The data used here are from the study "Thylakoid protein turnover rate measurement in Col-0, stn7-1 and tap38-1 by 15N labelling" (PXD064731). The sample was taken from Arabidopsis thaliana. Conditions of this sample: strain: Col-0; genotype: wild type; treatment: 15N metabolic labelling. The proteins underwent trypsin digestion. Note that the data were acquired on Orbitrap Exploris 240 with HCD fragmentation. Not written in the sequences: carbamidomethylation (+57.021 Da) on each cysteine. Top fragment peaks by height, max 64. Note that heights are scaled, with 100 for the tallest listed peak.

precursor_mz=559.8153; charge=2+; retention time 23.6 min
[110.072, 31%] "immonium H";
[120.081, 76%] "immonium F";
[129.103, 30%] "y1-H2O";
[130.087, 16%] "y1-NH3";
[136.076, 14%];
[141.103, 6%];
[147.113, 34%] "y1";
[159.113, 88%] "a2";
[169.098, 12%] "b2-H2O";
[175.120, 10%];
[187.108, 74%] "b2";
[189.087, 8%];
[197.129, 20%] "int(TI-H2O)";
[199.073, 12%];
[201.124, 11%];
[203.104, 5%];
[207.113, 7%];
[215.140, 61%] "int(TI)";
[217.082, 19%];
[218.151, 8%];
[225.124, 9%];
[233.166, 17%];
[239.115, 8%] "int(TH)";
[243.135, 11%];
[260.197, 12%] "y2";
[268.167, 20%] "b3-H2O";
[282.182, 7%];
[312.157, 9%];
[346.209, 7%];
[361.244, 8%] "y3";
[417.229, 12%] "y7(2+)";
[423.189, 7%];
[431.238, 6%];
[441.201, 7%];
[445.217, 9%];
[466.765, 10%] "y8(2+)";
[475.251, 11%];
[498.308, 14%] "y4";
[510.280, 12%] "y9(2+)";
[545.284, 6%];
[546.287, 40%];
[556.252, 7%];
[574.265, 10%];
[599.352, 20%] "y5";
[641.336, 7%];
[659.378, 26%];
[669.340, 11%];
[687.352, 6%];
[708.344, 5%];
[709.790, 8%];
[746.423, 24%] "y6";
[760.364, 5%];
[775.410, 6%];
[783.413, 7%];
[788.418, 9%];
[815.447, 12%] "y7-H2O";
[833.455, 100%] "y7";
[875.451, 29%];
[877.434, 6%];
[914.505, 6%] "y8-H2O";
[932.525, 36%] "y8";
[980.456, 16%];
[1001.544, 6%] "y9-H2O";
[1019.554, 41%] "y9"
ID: VSVSFTHTIK - near certain
Elemental formula: C51H83N13O15 | Monoisotopic mass: 1117.6132 Da | Mass error: +2.6 ppm | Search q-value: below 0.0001 | Residues the ladder does not order: none
Probably co-isolated: ELSEIAEQAK (2+), giving y2 218.151, b2 243.135, y3 346.209, y4 475.251, y5 546.287, y6 659.378, y7 788.418, y8 875.451